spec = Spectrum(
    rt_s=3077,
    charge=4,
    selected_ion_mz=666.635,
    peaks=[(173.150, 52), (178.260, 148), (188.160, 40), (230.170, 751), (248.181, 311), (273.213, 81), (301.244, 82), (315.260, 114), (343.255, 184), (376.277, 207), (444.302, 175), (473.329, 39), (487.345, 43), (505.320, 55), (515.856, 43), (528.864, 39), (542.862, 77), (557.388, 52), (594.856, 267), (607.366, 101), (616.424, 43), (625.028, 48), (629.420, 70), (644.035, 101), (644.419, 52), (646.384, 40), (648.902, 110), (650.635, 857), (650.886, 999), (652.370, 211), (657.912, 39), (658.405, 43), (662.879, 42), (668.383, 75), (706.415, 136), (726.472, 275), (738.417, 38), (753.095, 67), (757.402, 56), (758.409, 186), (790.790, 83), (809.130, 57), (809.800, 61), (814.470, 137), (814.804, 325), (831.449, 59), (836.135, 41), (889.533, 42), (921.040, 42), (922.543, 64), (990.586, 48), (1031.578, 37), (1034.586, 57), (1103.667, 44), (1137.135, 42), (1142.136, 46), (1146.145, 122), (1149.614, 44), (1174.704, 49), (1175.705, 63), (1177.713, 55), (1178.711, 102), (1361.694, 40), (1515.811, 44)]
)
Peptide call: [TMT6plex]-LTLSM[Oxidation]K[TMT6plex]PDDK[TMT6plex]YYEK[TMT6plex] (prob. 0.99)
Intensity explained: 55%
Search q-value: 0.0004
Assignments: prec-64^4+i (650.886), prec-64^4 (650.635), tag ion (230.170), y5^2 (594.856), y6^2 (652.370), y1 (376.277), y8^2 (758.409), b1 (343.255), b2 (444.302), a1 (315.260), y3 (668.383), y4 (831.449), y2 (505.320), b4 (644.419), b3 (557.388), y9^3 (625.028), y8 (1515.811), a4 (616.424), b9^2 (738.417)

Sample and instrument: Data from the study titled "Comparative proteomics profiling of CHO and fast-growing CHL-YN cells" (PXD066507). Species: Cricetulus griseus. Experimental condition: tmt channels: CHO-K1-IgG cells, CHL-YN-IgG cells, lung tissue (triplicates); fraction: 24. Proteins were proteolysed with trypsin. Instrument: Orbitrap Fusion Lumos, HCD.